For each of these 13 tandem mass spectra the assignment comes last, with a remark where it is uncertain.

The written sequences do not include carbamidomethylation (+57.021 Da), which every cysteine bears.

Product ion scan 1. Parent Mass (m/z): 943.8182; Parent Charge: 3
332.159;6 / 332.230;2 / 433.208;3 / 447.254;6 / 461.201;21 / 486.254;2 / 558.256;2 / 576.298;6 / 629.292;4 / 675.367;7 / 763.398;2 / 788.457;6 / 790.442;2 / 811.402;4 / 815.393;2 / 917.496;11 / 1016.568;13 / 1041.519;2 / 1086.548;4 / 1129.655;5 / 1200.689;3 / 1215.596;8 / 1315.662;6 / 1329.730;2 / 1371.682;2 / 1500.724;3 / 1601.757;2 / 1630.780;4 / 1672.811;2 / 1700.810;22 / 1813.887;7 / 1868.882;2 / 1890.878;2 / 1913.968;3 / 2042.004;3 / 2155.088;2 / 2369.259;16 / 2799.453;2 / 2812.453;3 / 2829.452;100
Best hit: MTVEMAGTLMGATVHGLIVSGAHRPHR
Assignment confidence: tentative, 60%
Annotated peaks:
332.159;6 (b3) / 332.230;2 (unassigned) / 433.208;3 (unassigned) / 447.254;6 (unassigned) / 461.201;21 (b4) / 486.254;2 (unassigned) / 558.256;2 (unassigned) / 576.298;6 (unassigned) / 629.292;4 (unassigned) / 675.367;7 (unassigned) / 763.398;2 (unassigned) / 788.457;6 (unassigned) / 790.442;2 (unassigned) / 811.402;4 (unassigned) / 815.393;2 (unassigned) / 917.496;11 (y8) / 1016.568;13 (y9) / 1041.519;2 (unassigned) / 1086.548;4 (unassigned) / 1129.655;5 (y10) / 1200.689;3 (unassigned) / 1215.596;8 (unassigned) / 1315.662;6 (unassigned) / 1329.730;2 (unassigned) / 1371.682;2 (unassigned) / 1500.724;3 (unassigned) / 1601.757;2 (unassigned) / 1630.780;4 (unassigned) / 1672.811;2 (unassigned) / 1700.810;22 (b17) / 1813.887;7 (b18) / 1868.882;2 (unassigned) / 1890.878;2 (unassigned) / 1913.968;3 (unassigned) / 2042.004;3 (unassigned) / 2155.088;2 (unassigned) / 2369.259;16 (y23) / 2799.453;2 (unassigned) / 2812.453;3 (unassigned) / 2829.452;100 (p)

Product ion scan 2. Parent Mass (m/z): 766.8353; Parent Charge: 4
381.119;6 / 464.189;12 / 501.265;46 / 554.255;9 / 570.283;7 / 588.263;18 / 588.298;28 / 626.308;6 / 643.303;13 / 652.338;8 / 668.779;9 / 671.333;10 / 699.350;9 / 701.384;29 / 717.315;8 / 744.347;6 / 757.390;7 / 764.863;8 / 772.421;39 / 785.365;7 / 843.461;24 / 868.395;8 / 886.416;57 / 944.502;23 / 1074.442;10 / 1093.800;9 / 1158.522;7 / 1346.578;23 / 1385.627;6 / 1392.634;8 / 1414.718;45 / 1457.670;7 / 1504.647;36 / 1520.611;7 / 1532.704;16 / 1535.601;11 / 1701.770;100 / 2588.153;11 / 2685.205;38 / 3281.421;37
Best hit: GCYPCHLGQAGYPVSAGDQRPDVDECR
Assignment confidence: tentative, 60%
Annotated peaks:
381.119;6 (b3) / 464.189;12 (y3) / 501.265;46 (unassigned) / 554.255;9 (unassigned) / 570.283;7 (unassigned) / 588.263;18 (unassigned) / 588.298;28 (unassigned) / 626.308;6 (unassigned) / 643.303;13 (unassigned) / 652.338;8 (unassigned) / 668.779;9 (unassigned) / 671.333;10 (unassigned) / 699.350;9 (unassigned) / 701.384;29 (unassigned) / 717.315;8 (unassigned) / 744.347;6 (unassigned) / 757.390;7 (unassigned) / 764.863;8 (unassigned) / 772.421;39 (unassigned) / 785.365;7 (unassigned) / 843.461;24 (unassigned) / 868.395;8 (unassigned) / 886.416;57 (unassigned) / 944.502;23 (unassigned) / 1074.442;10 (unassigned) / 1093.800;9 (unassigned) / 1158.522;7 (unassigned) / 1346.578;23 (y11) / 1385.627;6 (unassigned) / 1392.634;8 (unassigned) / 1414.718;45 (unassigned) / 1457.670;7 (unassigned) / 1504.647;36 (y13) / 1520.611;7 (unassigned) / 1532.704;16 (unassigned) / 1535.601;11 (unassigned) / 1701.770;100 (unassigned) / 2588.153;11 (unassigned) / 2685.205;38 (unassigned) / 3281.421;37 (unassigned)

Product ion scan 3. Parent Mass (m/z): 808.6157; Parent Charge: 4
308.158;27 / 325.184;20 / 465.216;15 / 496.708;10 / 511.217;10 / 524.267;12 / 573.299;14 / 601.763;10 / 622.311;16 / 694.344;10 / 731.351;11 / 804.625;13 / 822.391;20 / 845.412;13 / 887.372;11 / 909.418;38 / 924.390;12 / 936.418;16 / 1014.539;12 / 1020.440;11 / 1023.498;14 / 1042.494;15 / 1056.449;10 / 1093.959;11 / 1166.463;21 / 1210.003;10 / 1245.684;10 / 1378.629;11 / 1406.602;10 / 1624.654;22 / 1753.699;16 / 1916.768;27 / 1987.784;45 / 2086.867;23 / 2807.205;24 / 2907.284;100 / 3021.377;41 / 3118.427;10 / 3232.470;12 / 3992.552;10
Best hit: NPITGFGKGSSVVAYEGQSWHDYCFHCK
Assignment confidence: good, 90%
Annotated peaks:
308.158;27 (b3-NH3) / 325.184;20 (b3) / 465.216;15 (unassigned) / 496.708;10 (unassigned) / 511.217;10 (unassigned) / 524.267;12 (unassigned) / 573.299;14 (b12(2+)) / 601.763;10 (unassigned) / 622.311;16 (unassigned) / 694.344;10 (unassigned) / 731.351;11 (unassigned) / 804.625;13 (unassigned) / 822.391;20 (unassigned) / 845.412;13 (unassigned) / 887.372;11 (unassigned) / 909.418;38 (unassigned) / 924.390;12 (unassigned) / 936.418;16 (unassigned) / 1014.539;12 (unassigned) / 1020.440;11 (unassigned) / 1023.498;14 (unassigned) / 1042.494;15 (unassigned) / 1056.449;10 (unassigned) / 1093.959;11 (unassigned) / 1166.463;21 (y8) / 1210.003;10 (unassigned) / 1245.684;10 (unassigned) / 1378.629;11 (unassigned) / 1406.602;10 (unassigned) / 1624.654;22 (y12) / 1753.699;16 (y13) / 1916.768;27 (y14) / 1987.784;45 (y15) / 2086.867;23 (y16) / 2807.205;24 (unassigned) / 2907.284;100 (y25) / 3021.377;41 (unassigned) / 3118.427;10 (unassigned) / 3232.470;12 (unassigned) / 3992.552;10 (unassigned)

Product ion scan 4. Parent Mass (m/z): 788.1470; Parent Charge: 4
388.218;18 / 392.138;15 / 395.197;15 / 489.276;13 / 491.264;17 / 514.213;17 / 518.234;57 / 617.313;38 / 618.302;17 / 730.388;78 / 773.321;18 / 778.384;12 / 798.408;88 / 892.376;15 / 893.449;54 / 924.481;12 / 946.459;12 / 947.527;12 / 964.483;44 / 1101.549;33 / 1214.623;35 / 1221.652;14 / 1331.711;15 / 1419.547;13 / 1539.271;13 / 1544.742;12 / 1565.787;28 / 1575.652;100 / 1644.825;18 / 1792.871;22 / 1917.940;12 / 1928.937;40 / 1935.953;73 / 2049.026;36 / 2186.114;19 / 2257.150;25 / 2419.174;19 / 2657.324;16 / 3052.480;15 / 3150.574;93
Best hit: VSGHLHVGHTPVHFTDVDLHAYIVGNDGR
Assignment confidence: good, 90%
Annotated peaks:
388.218;18 (unassigned) / 392.138;15 (unassigned) / 395.197;15 (unassigned) / 489.276;13 (unassigned) / 491.264;17 (unassigned) / 514.213;17 (unassigned) / 518.234;57 (y5) / 617.313;38 (unassigned) / 618.302;17 (unassigned) / 730.388;78 (b7) / 773.321;18 (unassigned) / 778.384;12 (unassigned) / 798.408;88 (unassigned) / 892.376;15 (unassigned) / 893.449;54 (y8) / 924.481;12 (b9) / 946.459;12 (y9-H2O) / 947.527;12 (unassigned) / 964.483;44 (y9) / 1101.549;33 (y10) / 1214.623;35 (y11) / 1221.652;14 (b12) / 1331.711;15 (unassigned) / 1419.547;13 (unassigned) / 1539.271;13 (unassigned) / 1544.742;12 (unassigned) / 1565.787;28 (unassigned) / 1575.652;100 (unassigned) / 1644.825;18 (y15) / 1792.871;22 (unassigned) / 1917.940;12 (b18-H2O) / 1928.937;40 (y17) / 1935.953;73 (b18) / 2049.026;36 (b19) / 2186.114;19 (b20) / 2257.150;25 (b21) / 2419.174;19 (unassigned) / 2657.324;16 (unassigned) / 3052.480;15 (unassigned) / 3150.574;93 (unassigned)

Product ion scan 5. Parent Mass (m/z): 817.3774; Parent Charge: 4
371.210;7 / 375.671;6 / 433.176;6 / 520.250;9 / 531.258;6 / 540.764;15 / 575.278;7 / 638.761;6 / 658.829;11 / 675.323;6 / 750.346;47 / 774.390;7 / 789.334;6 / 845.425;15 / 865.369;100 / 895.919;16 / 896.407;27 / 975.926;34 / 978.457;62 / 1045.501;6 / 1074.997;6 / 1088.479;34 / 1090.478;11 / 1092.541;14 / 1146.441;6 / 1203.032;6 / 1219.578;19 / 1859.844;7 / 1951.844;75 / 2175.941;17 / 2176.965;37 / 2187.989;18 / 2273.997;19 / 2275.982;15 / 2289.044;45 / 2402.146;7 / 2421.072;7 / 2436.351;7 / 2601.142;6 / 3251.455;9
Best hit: RQNFEVAFSSAETHADCPQLLDTEDMVR
Assignment confidence: good, 90%
Annotated peaks:
371.210;7 (a3) / 375.671;6 (y6(2+)) / 433.176;6 (unassigned) / 520.250;9 (y4) / 531.258;6 (b9-H2O(2+)) / 540.764;15 (unassigned) / 575.278;7 (b10-NH3(2+)) / 638.761;6 (unassigned) / 658.829;11 (y11(2+)) / 675.323;6 (b5) / 750.346;47 (y6) / 774.390;7 (b6) / 789.334;6 (unassigned) / 845.425;15 (b7) / 865.369;100 (y7) / 895.919;16 (b16(2+)) / 896.407;27 (unassigned) / 975.926;34 (b17(2+)) / 978.457;62 (y8) / 1045.501;6 (unassigned) / 1074.997;6 (unassigned) / 1088.479;34 (b19(2+)) / 1090.478;11 (unassigned) / 1092.541;14 (unassigned) / 1146.441;6 (unassigned) / 1203.032;6 (y21-NH3(2+)) / 1219.578;19 (y10) / 1859.844;7 (unassigned) / 1951.844;75 (unassigned) / 2175.941;17 (b19) / 2176.965;37 (unassigned) / 2187.989;18 (y19) / 2273.997;19 (unassigned) / 2275.982;15 (unassigned) / 2289.044;45 (b20) / 2402.146;7 (b21) / 2421.072;7 (unassigned) / 2436.351;7 (unassigned) / 2601.142;6 (b23-NH3) / 3251.455;9 (unassigned)

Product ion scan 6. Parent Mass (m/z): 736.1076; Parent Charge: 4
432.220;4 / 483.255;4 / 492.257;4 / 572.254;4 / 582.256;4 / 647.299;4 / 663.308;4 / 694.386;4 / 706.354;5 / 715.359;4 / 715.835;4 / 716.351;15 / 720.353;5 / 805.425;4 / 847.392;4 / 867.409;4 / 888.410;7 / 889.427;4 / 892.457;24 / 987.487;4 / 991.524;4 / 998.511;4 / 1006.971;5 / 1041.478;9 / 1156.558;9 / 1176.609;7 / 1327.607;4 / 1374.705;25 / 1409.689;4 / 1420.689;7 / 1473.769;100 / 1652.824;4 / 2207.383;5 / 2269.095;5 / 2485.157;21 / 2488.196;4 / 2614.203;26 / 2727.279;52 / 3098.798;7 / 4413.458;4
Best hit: TLLECGVRPGHGDFLFTGHMHFGEAR
Assignment confidence: good, 90%
Annotated peaks:
432.220;4 (y4) / 483.255;4 (unassigned) / 492.257;4 (unassigned) / 572.254;4 (unassigned) / 582.256;4 (unassigned) / 647.299;4 (unassigned) / 663.308;4 (unassigned) / 694.386;4 (unassigned) / 706.354;5 (unassigned) / 715.359;4 (unassigned) / 715.835;4 (unassigned) / 716.351;15 (y6) / 720.353;5 (unassigned) / 805.425;4 (unassigned) / 847.392;4 (y7) / 867.409;4 (unassigned) / 888.410;7 (unassigned) / 889.427;4 (unassigned) / 892.457;24 (unassigned) / 987.487;4 (unassigned) / 991.524;4 (unassigned) / 998.511;4 (unassigned) / 1006.971;5 (y18(2+)) / 1041.478;9 (y9) / 1156.558;9 (unassigned) / 1176.609;7 (unassigned) / 1327.607;4 (unassigned) / 1374.705;25 (unassigned) / 1409.689;4 (unassigned) / 1420.689;7 (y25(2+)) / 1473.769;100 (unassigned) / 1652.824;4 (b15) / 2207.383;5 (unassigned) / 2269.095;5 (unassigned) / 2485.157;21 (y22) / 2488.196;4 (unassigned) / 2614.203;26 (y23) / 2727.279;52 (y24) / 3098.798;7 (unassigned) / 4413.458;4 (unassigned)

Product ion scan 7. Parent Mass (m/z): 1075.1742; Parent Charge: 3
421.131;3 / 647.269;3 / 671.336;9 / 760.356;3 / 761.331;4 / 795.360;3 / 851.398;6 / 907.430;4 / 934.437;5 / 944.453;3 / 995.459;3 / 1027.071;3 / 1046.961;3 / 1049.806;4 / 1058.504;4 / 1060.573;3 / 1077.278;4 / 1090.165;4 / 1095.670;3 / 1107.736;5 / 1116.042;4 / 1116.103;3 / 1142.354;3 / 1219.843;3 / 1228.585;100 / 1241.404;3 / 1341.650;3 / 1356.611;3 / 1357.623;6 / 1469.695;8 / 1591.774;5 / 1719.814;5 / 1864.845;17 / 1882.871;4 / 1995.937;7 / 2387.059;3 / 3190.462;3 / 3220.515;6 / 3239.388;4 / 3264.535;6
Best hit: SQTSQDLFSYQALYSYIPQNDDELELR
Assignment confidence: good, 90%
Annotated peaks:
421.131;3 (unassigned) / 647.269;3 (b6) / 671.336;9 (y11(2+)) / 760.356;3 (b7) / 761.331;4 (unassigned) / 795.360;3 (unassigned) / 851.398;6 (unassigned) / 907.430;4 (b8) / 934.437;5 (unassigned) / 944.453;3 (unassigned) / 995.459;3 (unassigned) / 1027.071;3 (unassigned) / 1046.961;3 (unassigned) / 1049.806;4 (unassigned) / 1058.504;4 (unassigned) / 1060.573;3 (unassigned) / 1077.278;4 (unassigned) / 1090.165;4 (unassigned) / 1095.670;3 (unassigned) / 1107.736;5 (unassigned) / 1116.042;4 (unassigned) / 1116.103;3 (unassigned) / 1142.354;3 (unassigned) / 1219.843;3 (unassigned) / 1228.585;100 (y10) / 1241.404;3 (unassigned) / 1341.650;3 (y11) / 1356.611;3 (b12) / 1357.623;6 (unassigned) / 1469.695;8 (b13) / 1591.774;5 (y13) / 1719.814;5 (b15) / 1864.845;17 (b16-H2O) / 1882.871;4 (b16) / 1995.937;7 (b17) / 2387.059;3 (unassigned) / 3190.462;3 (unassigned) / 3220.515;6 (unassigned) / 3239.388;4 (unassigned) / 3264.535;6 (unassigned)

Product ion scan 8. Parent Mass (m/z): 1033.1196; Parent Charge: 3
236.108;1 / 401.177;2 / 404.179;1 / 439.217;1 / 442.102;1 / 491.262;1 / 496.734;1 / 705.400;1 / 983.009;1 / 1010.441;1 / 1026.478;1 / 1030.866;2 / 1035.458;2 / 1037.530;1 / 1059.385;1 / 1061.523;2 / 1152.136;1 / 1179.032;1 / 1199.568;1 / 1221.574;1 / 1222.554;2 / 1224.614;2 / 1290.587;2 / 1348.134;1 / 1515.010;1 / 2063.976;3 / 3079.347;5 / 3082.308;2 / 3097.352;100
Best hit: DCQDHSFSIVIETVQCADDRDAVCTR
Assignment confidence: tentative, 60%
Annotated peaks:
236.108;1 (unassigned) / 401.177;2 (unassigned) / 404.179;1 (unassigned) / 439.217;1 (y7(2+)) / 442.102;1 (unassigned) / 491.262;1 (unassigned) / 496.734;1 (y8(2+)) / 705.400;1 (unassigned) / 983.009;1 (unassigned) / 1010.441;1 (unassigned) / 1026.478;1 (unassigned) / 1030.866;2 (unassigned) / 1035.458;2 (unassigned) / 1037.530;1 (unassigned) / 1059.385;1 (unassigned) / 1061.523;2 (unassigned) / 1152.136;1 (unassigned) / 1179.032;1 (unassigned) / 1199.568;1 (unassigned) / 1221.574;1 (y21(2+)) / 1222.554;2 (unassigned) / 1224.614;2 (unassigned) / 1290.587;2 (unassigned) / 1348.134;1 (unassigned) / 1515.010;1 (unassigned) / 2063.976;3 (unassigned) / 3079.347;5 (unassigned) / 3082.308;2 (unassigned) / 3097.352;100 (p)

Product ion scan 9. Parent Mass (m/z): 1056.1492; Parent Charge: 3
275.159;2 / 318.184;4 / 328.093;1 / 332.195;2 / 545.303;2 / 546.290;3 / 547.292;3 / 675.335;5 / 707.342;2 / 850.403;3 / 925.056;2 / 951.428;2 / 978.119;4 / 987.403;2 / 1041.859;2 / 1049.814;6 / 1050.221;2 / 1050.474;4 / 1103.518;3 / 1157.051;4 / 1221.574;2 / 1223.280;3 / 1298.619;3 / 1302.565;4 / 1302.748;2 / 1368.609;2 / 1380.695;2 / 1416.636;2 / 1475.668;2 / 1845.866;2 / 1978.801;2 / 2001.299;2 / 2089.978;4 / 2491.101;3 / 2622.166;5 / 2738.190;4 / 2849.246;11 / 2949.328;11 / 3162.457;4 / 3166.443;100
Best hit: AFVLDECQNLMFWTNWNEQHPSIMR
Assignment confidence: good, 90%
Annotated peaks:
275.159;2 (unassigned) / 318.184;4 (b3) / 328.093;1 (unassigned) / 332.195;2 (unassigned) / 545.303;2 (unassigned) / 546.290;3 (b5) / 547.292;3 (unassigned) / 675.335;5 (b6) / 707.342;2 (unassigned) / 850.403;3 (unassigned) / 925.056;2 (unassigned) / 951.428;2 (unassigned) / 978.119;4 (unassigned) / 987.403;2 (unassigned) / 1041.859;2 (unassigned) / 1049.814;6 (unassigned) / 1050.221;2 (unassigned) / 1050.474;4 (p-NH3(3+)) / 1103.518;3 (unassigned) / 1157.051;4 (unassigned) / 1221.574;2 (unassigned) / 1223.280;3 (unassigned) / 1298.619;3 (unassigned) / 1302.565;4 (y20-NH3(2+)) / 1302.748;2 (unassigned) / 1368.609;2 (y21(2+)) / 1380.695;2 (unassigned) / 1416.636;2 (y22-NH3(2+)) / 1475.668;2 (unassigned) / 1845.866;2 (y14) / 1978.801;2 (unassigned) / 2001.299;2 (unassigned) / 2089.978;4 (y16) / 2491.101;3 (unassigned) / 2622.166;5 (unassigned) / 2738.190;4 (unassigned) / 2849.246;11 (y22) / 2949.328;11 (unassigned) / 3162.457;4 (unassigned) / 3166.443;100 (p)

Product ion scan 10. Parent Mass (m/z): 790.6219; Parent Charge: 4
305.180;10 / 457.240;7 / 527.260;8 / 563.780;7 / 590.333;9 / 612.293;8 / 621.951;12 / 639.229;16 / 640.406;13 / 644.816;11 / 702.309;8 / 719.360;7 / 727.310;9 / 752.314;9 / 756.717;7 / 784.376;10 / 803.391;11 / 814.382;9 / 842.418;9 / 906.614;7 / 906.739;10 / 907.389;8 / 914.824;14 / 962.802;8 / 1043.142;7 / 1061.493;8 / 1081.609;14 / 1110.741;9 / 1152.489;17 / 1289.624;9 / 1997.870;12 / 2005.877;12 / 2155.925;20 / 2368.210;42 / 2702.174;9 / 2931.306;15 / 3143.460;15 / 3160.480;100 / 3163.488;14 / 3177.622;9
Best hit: KVITSGGITFCDQLWHKECFLCSGCR
Assignment confidence: tentative, 60%
Annotated peaks:
305.180;10 (unassigned) / 457.240;7 (unassigned) / 527.260;8 (unassigned) / 563.780;7 (unassigned) / 590.333;9 (unassigned) / 612.293;8 (unassigned) / 621.951;12 (unassigned) / 639.229;16 (y5) / 640.406;13 (unassigned) / 644.816;11 (unassigned) / 702.309;8 (unassigned) / 719.360;7 (unassigned) / 727.310;9 (y11(2+)) / 752.314;9 (y6) / 756.717;7 (unassigned) / 784.376;10 (unassigned) / 803.391;11 (b20(3+)) / 814.382;9 (unassigned) / 842.418;9 (unassigned) / 906.614;7 (unassigned) / 906.739;10 (y22(3+)) / 907.389;8 (unassigned) / 914.824;14 (unassigned) / 962.802;8 (unassigned) / 1043.142;7 (unassigned) / 1061.493;8 (unassigned) / 1081.609;14 (unassigned) / 1110.741;9 (unassigned) / 1152.489;17 (unassigned) / 1289.624;9 (unassigned) / 1997.870;12 (unassigned) / 2005.877;12 (unassigned) / 2155.925;20 (y16) / 2368.210;42 (unassigned) / 2702.174;9 (unassigned) / 2931.306;15 (unassigned) / 3143.460;15 (unassigned) / 3160.480;100 (unassigned) / 3163.488;14 (unassigned) / 3177.622;9 (unassigned)

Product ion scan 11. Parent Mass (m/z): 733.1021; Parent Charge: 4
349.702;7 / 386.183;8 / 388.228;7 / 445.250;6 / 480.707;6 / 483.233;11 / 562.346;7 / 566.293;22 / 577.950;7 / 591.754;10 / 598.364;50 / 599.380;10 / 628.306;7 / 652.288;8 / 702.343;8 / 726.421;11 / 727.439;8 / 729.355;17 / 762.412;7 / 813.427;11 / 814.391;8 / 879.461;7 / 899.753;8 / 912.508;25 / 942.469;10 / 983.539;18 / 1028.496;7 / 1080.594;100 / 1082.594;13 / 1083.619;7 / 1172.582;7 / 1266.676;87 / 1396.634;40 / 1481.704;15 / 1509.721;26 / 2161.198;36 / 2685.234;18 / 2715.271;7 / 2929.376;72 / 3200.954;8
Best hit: TLDHVLTHGCFDIFTTEEDHPFAVK
Assignment confidence: good, 90%
Annotated peaks:
349.702;7 (y6(2+)) / 386.183;8 (unassigned) / 388.228;7 (unassigned) / 445.250;6 (unassigned) / 480.707;6 (unassigned) / 483.233;11 (unassigned) / 562.346;7 (unassigned) / 566.293;22 (b5) / 577.950;7 (unassigned) / 591.754;10 (unassigned) / 598.364;50 (unassigned) / 599.380;10 (unassigned) / 628.306;7 (y11-H2O(2+)) / 652.288;8 (unassigned) / 702.343;8 (unassigned) / 726.421;11 (unassigned) / 727.439;8 (unassigned) / 729.355;17 (unassigned) / 762.412;7 (b7-H2O) / 813.427;11 (y7) / 814.391;8 (unassigned) / 879.461;7 (unassigned) / 899.753;8 (unassigned) / 912.508;25 (unassigned) / 942.469;10 (y8) / 983.539;18 (unassigned) / 1028.496;7 (unassigned) / 1080.594;100 (unassigned) / 1082.594;13 (unassigned) / 1083.619;7 (unassigned) / 1172.582;7 (unassigned) / 1266.676;87 (unassigned) / 1396.634;40 (b12) / 1481.704;15 (unassigned) / 1509.721;26 (b13) / 2161.198;36 (unassigned) / 2685.234;18 (unassigned) / 2715.271;7 (y23) / 2929.376;72 (p) / 3200.954;8 (unassigned)

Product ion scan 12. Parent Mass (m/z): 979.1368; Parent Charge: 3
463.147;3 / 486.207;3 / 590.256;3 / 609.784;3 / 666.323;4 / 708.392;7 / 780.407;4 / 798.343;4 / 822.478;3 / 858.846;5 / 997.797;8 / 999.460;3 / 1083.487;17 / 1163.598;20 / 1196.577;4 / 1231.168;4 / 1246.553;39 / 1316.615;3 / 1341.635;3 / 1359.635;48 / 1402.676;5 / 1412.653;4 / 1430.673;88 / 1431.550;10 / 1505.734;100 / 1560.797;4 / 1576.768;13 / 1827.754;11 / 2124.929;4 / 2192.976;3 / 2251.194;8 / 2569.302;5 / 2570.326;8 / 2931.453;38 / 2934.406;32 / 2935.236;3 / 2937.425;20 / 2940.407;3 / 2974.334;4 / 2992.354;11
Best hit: YTHGHGSETLYLAPGGGDDWIYDLGIK
Assignment confidence: tentative, 60%
Annotated peaks:
463.147;3 (unassigned) / 486.207;3 (unassigned) / 590.256;3 (unassigned) / 609.784;3 (unassigned) / 666.323;4 (unassigned) / 708.392;7 (y6) / 780.407;4 (unassigned) / 798.343;4 (unassigned) / 822.478;3 (unassigned) / 858.846;5 (unassigned) / 997.797;8 (unassigned) / 999.460;3 (unassigned) / 1083.487;17 (b10) / 1163.598;20 (unassigned) / 1196.577;4 (unassigned) / 1231.168;4 (unassigned) / 1246.553;39 (b11) / 1316.615;3 (unassigned) / 1341.635;3 (b12-H2O) / 1359.635;48 (b12) / 1402.676;5 (a13) / 1412.653;4 (b13-H2O) / 1430.673;88 (b13) / 1431.550;10 (unassigned) / 1505.734;100 (y14) / 1560.797;4 (unassigned) / 1576.768;13 (y15) / 1827.754;11 (unassigned) / 2124.929;4 (unassigned) / 2192.976;3 (unassigned) / 2251.194;8 (unassigned) / 2569.302;5 (unassigned) / 2570.326;8 (unassigned) / 2931.453;38 (unassigned) / 2934.406;32 (unassigned) / 2935.236;3 (unassigned) / 2937.425;20 (unassigned) / 2940.407;3 (unassigned) / 2974.334;4 (unassigned) / 2992.354;11 (unassigned)

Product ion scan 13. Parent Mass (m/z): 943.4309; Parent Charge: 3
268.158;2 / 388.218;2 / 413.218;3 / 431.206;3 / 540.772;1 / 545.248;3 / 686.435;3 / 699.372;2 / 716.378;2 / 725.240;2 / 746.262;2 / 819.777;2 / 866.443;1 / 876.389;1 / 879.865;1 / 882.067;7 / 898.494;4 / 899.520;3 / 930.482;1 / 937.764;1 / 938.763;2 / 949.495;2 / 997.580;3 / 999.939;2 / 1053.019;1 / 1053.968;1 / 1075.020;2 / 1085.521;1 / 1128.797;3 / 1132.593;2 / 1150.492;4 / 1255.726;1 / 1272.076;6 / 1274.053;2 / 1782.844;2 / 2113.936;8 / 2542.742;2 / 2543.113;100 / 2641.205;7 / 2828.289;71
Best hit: VSVPFWNGCNEDEHCVPDLVLDAR
Assignment confidence: tentative, 60%
Annotated peaks:
268.158;2 (unassigned) / 388.218;2 (unassigned) / 413.218;3 (unassigned) / 431.206;3 (PFW internal) / 540.772;1 (unassigned) / 545.248;3 (PFWN internal) / 686.435;3 (unassigned) / 699.372;2 (unassigned) / 716.378;2 (b6) / 725.240;2 (unassigned) / 746.262;2 (unassigned) / 819.777;2 (unassigned) / 866.443;1 (unassigned) / 876.389;1 (unassigned) / 879.865;1 (unassigned) / 882.067;7 (unassigned) / 898.494;4 (y8) / 899.520;3 (unassigned) / 930.482;1 (unassigned) / 937.764;1 (p-NH3(3+)) / 938.763;2 (unassigned) / 949.495;2 (unassigned) / 997.580;3 (y9) / 999.939;2 (y17(2+)) / 1053.019;1 (unassigned) / 1053.968;1 (unassigned) / 1075.020;2 (unassigned) / 1085.521;1 (unassigned) / 1128.797;3 (unassigned) / 1132.593;2 (unassigned) / 1150.492;4 (unassigned) / 1255.726;1 (unassigned) / 1272.076;6 (y21(2+)) / 1274.053;2 (unassigned) / 1782.844;2 (unassigned) / 2113.936;8 (unassigned) / 2542.742;2 (unassigned) / 2543.113;100 (y21) / 2641.205;7 (unassigned) / 2828.289;71 (p)

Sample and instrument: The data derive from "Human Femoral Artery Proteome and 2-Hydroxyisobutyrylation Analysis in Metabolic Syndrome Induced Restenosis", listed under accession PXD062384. Organism: Homo sapiens. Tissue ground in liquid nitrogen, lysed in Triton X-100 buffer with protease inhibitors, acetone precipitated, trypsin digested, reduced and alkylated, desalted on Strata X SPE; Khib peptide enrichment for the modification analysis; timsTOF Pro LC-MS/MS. Protease: trypsin. For these measurements the instrument was timsTOF Pro. Fragments with a clear isotope pattern were recalculated as singly charged ions.